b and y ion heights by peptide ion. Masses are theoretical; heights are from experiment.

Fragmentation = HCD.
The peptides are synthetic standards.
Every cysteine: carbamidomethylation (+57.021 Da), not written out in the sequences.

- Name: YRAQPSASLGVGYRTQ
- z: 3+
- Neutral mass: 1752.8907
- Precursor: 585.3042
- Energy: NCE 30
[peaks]
147.076[3] <y1>
248.124[4] <y2>
352.180[7] <b6++>
362.193[4] <y6++>
387.698[7] <b7++>
404.225[6] <y3>
431.214[16] <b8++>
516.267[17] <b10++>
519.267[16] <b4>
567.289[27] <y4>
624.310[100] <y5>
703.352[4] <b6>
723.378[20] <y6>
753.894[8] <b14++>
774.389[16] <b7>
780.400[92] <y7>
861.421[31] <b8>
893.484[10] <y8>
974.505[10] <b9>
980.516[4] <y9>
1031.527[35] <b10>

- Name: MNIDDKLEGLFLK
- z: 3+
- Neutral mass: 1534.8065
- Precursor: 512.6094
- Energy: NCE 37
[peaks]
147.113[100] <y1>
246.091[82] <b2>
260.197[70] <y2>
407.265[57] <y3>
474.300[24] <y8++>
520.349[8] <y4>
531.813[16] <y9++>
577.371[76] <y5>
589.327[29] <y10++>
645.869[13] <y11++>
702.890[12] <y12++>
706.413[86] <y6>
819.497[84] <y7>
947.592[16] <y8>
1062.619[15] <y9>
1129.556[6] <b10>
1177.646[35] <y10>

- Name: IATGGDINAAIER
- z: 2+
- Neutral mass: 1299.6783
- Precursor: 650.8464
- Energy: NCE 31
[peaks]
175.119[22] <y1>
185.128[62] <b2>
286.176[19] <b3>
304.162[20] <y2>
343.198[3] <b4>
400.219[4] <b5>
417.246[19] <y3>
488.283[36] <y4>
508.262[3] <y10++>
515.246[8] <b6>
558.786[30] <y11++>
559.320[39] <y5>
628.330[4] <b7>
673.363[91] <y6>
786.447[42] <y7>
901.474[21] <y8>
958.495[46] <y9>
1015.517[100] <y10>
1116.564[92] <y11>

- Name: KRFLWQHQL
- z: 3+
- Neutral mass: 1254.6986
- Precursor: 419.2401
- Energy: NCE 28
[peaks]
132.102[21] <y1>
216.640[2] <b3++>
260.160[12] <y2>
273.182[4] <b4++>
285.203[4] <b2>
356.182[3] <y5++>
366.221[17] <b5++>
397.219[24] <y3>
430.250[4] <b6++>
432.272[5] <b3>
498.780[100] <b7++>
525.278[14] <y4>
545.356[13] <b4>
562.809[21] <b8++>
564.309[7] <y8++>
711.357[11] <y5>
731.435[6] <b5>
859.494[14] <b6>
996.553[3] <b7>

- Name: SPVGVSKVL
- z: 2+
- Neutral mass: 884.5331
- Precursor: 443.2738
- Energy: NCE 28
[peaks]
132.102[18] <y1>
185.092[68] <b2>
231.170[12] <y2>
284.160[26] <b3>
328.192[4] <b7++>
341.182[16] <b4>
351.231[5] <y7++>
359.265[10] <y3>
377.727[6] <b8++>
399.758[70] <y8++>
440.250[17] <b5>
446.297[25] <y4>
527.282[7] <b6>
545.366[11] <y5>
602.387[100] <y6>
655.377[24] <b7>
701.456[49] <y7>
754.446[16] <b8>
798.508[3] <y8>

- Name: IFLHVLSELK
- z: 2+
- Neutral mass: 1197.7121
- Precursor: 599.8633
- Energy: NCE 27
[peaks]
147.113[24] <y1>
260.197[53] <y2>
261.160[77] <b2>
374.244[10] <b3>
389.239[3] <y3>
413.245[65] <y7++>
469.787[100] <y8++>
476.271[18] <y4>
511.303[24] <b4>
543.321[79] <y9++>
589.356[40] <y5>
610.371[32] <b5>
688.424[59] <y6>
723.455[17] <b6>
810.487[6] <b7>
825.483[88] <y7>
938.567[76] <y8>
939.530[47] <b8>
1052.614[14] <b9>
1085.635[12] <y9>

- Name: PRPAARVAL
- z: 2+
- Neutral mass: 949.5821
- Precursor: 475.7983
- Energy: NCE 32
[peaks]
132.102[10] <y1>
203.139[5] <y2>
254.161[45] <b2>
325.198[12] <b6++>
349.221[5] <y7++>
374.732[2] <b7++>
410.251[4] <b8++>
427.272[6] <y8++>
493.288[2] <b5>
529.346[1] <y5>
600.383[3] <y6>
697.436[100] <y7>

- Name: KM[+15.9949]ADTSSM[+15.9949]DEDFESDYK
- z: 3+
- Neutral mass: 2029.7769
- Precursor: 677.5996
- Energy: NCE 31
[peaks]
147.113[22] <y1>
276.138[7] <b2>
310.176[81] <y2>
347.175[9] <b3>
425.203[18] <y3>
462.202[18] <b4>
500.192[9] <b9++>
512.235[59] <y4>
563.249[27] <b5>
622.226[7] <b11++>
641.278[48] <y5>
647.743[4] <y10++>
650.281[52] <b6>
737.313[45] <b7>
788.346[61] <y6>
884.349[11] <b8>
903.373[100] <y7>
999.376[16] <b9>
1032.416[33] <y8>
1147.443[58] <y9>
1243.445[8] <b11>

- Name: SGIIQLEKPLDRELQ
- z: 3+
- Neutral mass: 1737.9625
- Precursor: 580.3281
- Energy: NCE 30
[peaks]
147.076[27] <y1>
258.145[24] <b3>
387.211[3] <y6++>
435.738[14] <y7++>
499.287[14] <b5>
499.785[11] <y8++>
545.304[16] <y4>
564.306[8] <y9++>
620.848[24] <y10++>
660.331[11] <y5>
684.878[65] <y11++>
740.412[11] <b13++>
741.414[19] <b7>
773.415[5] <y6>
796.954[8] <b14++>
870.468[100] <y7>
998.563[22] <y8>
1127.605[19] <y9>
1240.690[11] <y10>

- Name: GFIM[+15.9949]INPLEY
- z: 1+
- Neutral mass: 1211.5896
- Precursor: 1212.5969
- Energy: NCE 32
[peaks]
182.081[3] <y1>
205.097[11] <b2>
311.124[9] <y2>
318.181[81] <b3>
465.217[100] <b4>
521.261[51] <y4>
578.301[22] <b5>
635.304[10] <y5>
692.344[7] <b6>
789.396[7] <b7>
902.480[5] <b8>
1031.523[2] <b9>

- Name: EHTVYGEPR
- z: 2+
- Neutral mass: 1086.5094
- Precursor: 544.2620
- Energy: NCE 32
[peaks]
175.119[5] <y1>
267.109[82] <b2>
272.172[78] <y2>
368.156[17] <b3>
401.214[1] <y3>
458.236[28] <y4>
467.225[4] <b4>
479.741[13] <y8++>
621.299[67] <y5>
630.288[1] <b5>
687.310[2] <b6>
720.367[45] <y6>
816.352[3] <b7>
821.415[100] <y7>

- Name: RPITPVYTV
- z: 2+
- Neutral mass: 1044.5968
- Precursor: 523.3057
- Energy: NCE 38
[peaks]
118.086[16] <y1>
219.134[49] <y2>
234.650[1] <b4++>
254.161[2] <b2>
283.176[3] <b5++>
367.245[5] <b3>
382.197[1] <y3>
468.293[31] <b4>
565.346[4] <b5>
664.414[100] <b6>
827.477[43] <b7>
928.525[5] <b8>